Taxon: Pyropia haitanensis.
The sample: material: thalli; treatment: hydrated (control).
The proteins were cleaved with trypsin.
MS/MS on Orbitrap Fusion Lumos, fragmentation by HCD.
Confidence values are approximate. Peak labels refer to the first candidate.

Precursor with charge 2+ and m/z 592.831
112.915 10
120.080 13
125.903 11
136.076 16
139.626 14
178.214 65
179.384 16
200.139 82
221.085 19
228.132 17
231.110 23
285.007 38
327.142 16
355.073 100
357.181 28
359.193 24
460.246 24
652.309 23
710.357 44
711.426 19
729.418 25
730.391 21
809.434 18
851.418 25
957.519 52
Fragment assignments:
y3 +PDK: 359.19
y4 +T: 460.25
y7 +AVV: 729.42
y9 +EV: 957.52
b2 +NI: 228.13
b3 +E: 357.18
b8-NH3: 809.43
a2: 200.14
Leading candidate: NIEVAVVTPDK - confident
Intensity explained: 36% | Bond coverage: 5 of 10 | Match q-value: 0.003 | Measured neutral mass: 1183.647 Da | Order taken from the database: N1-I2, A5-V7, P9-K11